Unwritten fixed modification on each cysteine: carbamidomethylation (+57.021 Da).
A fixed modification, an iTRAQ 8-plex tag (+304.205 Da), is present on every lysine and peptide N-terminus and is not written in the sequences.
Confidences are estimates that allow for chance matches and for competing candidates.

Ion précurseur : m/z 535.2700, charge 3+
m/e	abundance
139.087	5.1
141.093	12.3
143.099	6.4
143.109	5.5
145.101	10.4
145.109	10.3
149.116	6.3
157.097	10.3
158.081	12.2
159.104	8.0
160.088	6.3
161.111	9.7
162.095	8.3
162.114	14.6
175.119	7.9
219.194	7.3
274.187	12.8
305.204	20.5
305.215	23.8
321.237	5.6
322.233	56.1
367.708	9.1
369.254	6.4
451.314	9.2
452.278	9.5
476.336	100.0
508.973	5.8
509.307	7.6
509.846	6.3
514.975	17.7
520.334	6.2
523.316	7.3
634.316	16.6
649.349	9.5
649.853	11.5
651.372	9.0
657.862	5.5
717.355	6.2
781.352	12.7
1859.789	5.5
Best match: unassigned

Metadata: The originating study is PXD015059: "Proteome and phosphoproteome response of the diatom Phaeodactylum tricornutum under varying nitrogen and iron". Origin (species): Phaeodactylum tricornutum. Trypsin digestion, iTRAQ 8-plex labelling, fractionation, IMAC phosphopeptide enrichment for phospho runs, LC-MS/MS on LTQ Orbitrap Velos or Velos Pro. Sample details: material: cells; fraction: fraction 4. The experiment used LTQ Orbitrap Velos as its mass spectrometer.